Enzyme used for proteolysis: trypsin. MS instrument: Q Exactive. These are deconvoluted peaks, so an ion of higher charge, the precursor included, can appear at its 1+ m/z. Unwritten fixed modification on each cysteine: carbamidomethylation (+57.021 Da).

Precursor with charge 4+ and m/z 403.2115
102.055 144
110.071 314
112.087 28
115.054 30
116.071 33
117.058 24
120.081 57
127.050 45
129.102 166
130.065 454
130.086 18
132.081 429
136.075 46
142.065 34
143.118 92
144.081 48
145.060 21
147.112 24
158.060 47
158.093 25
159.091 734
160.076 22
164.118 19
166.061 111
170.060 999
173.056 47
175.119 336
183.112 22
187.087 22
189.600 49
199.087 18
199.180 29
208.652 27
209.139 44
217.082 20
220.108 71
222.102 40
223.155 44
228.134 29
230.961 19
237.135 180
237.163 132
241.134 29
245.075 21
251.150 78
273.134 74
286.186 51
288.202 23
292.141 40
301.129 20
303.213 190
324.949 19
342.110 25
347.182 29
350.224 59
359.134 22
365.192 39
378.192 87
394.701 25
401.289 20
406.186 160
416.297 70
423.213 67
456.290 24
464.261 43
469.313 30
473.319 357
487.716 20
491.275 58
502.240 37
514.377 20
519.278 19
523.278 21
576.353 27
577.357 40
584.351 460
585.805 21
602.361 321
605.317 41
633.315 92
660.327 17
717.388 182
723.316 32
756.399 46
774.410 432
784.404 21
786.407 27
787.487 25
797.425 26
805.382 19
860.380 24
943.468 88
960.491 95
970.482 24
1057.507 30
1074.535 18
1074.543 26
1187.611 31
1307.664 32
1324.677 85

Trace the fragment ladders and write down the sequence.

The precursor at m/z 403.2115 with charge 4+ has a neutral mass of 1608.817 Da.

y ions read from the C-terminal end; the starting point is water plus a proton (19.018):
y1 175.119: +156.101 = R
y2 303.213: +128.094 = K
y3 416.297: +113.084 = L/I
y4 473.319: +57.022 = G
y5 602.361: +129.042 = E
y6 717.388: +115.027 = D
y7 774.410: +57.022 = G
y8 960.491: +186.081 = W
y9 1074.535: +114.044 = N
y10 1187.611: +113.076 = L/I
y11 1324.677: +137.066 = H
From: last y ion; to: whole peptide (MH+); difference: 285.15 = a gap that fits E + R, or V + W (order open)

These singly charged ions give only part of the sequence: <285.15>HLNWGDEGLKR. Read L as L or I.

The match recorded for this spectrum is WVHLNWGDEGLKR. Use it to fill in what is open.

The gap of 285.15 is WV, calculated 285.148.
Calculated mass 1608.816 Da; observed 1608.817 Da.

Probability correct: 99%
Labelled peaks:
m/z 175.119: y1
m/z 303.213: y2
m/z 416.297: y3
m/z 208.652: y3++
m/z 473.319: y4
m/z 237.163: y4++
m/z 602.361: y5
m/z 717.388: y6
m/z 774.410: y7
m/z 960.491: y8
m/z 1074.535: y9
m/z 1187.611: y10
m/z 1324.677: y11
m/z 423.213: b3
m/z 158.093: y1-NH3
m/z 286.186: y2-NH3
m/z 456.290: y4-NH3
m/z 584.351: y5-H2O
m/z 756.399: y7-H2O
m/z 943.468: y8-NH3
m/z 1057.507: y9-NH3
m/z 633.315: b5-NH3
m/z 145.060: int(GD-CO)
m/z 173.056: int(GD)
m/z 209.139: int(VH-CO)
m/z 217.082: int(DE-CO)
m/z 223.155: int(HL-CO)
m/z 228.134: int(LN)
m/z 237.135: int(VH)
m/z 245.075: int(DE)
m/z 251.150: int(HL)
m/z 273.134: int(NW-CO)
m/z 301.129: int(NW)
m/z 359.134: int(WGD)
m/z 365.192: int(HLN)
m/z 464.261: int(VHLN)
m/z 102.055: imm E
m/z 110.071: imm H
m/z 112.087: imm R-NH3
m/z 159.091: imm W